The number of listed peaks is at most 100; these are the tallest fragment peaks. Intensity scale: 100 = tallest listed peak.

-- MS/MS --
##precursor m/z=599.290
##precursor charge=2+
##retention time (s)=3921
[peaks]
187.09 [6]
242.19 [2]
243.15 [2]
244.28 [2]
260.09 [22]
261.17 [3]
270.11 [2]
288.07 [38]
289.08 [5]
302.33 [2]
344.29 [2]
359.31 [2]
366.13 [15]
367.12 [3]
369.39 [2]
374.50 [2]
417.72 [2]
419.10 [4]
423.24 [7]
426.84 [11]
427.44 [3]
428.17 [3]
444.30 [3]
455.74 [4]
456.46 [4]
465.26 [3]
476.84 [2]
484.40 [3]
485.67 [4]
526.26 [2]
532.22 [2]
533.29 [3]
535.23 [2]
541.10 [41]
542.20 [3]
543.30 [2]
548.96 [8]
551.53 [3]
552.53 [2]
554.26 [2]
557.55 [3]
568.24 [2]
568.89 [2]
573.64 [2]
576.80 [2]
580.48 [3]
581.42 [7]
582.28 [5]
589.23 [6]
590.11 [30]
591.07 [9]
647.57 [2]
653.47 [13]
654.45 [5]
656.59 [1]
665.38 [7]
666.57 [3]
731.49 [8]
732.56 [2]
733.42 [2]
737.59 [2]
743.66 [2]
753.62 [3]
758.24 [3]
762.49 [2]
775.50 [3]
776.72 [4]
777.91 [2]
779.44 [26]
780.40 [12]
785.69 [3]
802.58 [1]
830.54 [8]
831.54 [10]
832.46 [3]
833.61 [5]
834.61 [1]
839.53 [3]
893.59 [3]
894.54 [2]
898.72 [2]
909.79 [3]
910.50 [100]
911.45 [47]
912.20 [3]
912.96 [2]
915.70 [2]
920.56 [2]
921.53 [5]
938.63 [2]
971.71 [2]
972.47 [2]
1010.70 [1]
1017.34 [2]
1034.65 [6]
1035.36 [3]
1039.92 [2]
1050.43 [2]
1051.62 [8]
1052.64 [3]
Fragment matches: {"423.24": "y3", "665.38": "y5", "779.44": "y6", "910.50": "y7", "288.07": "b2", "419.10": "b3", "1051.62": "b8", "243.15": "y2-NH3", "758.24": "b6-NH3", "260.09": "a2 or y2", "590.11": "precursor-H2O++", "666.57": "y5 13C", "780.40": "y6 13C", "911.45": "y7 13C", "1052.64": "b8 13C"}
Possible sequences:
* TWMNNQYIK [0.99]
Modified residues: none; Molecular formula: C54H80N14O15S; Theoretical neutral mass: 1196.5648 Da; Cleavages seen: 5 of 8; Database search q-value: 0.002; From protein: Glutamate--tRNA ligase (gltX, A0A7V9Z9Y7); Protein positions: 323-331; Organism: Thermaerobacillus caldiproteolyticus; Precursor neutral mass: 1196.565 Da; Stretches of unproven order: T1-W2, N5-Q6, Y7-I8

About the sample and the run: The sample is from Thermaerobacillus caldiproteolyticus. Sample details: strain: 1A02591; material: culture supernatant (secretome); medium: casein medium (0.3% casein, 0.2% yeast extract, artificial seawater, pH 7.5); time: 12 h growth at 55°C; extract: TCA/acetone precipitated proteins, trypsin digest; genome: JAEILW000000000. Enzyme: trypsin. Instrument: LTQ Orbitrap Elite (fragmentation by CID). MS2 resolution: low (0.5 m/z tolerance).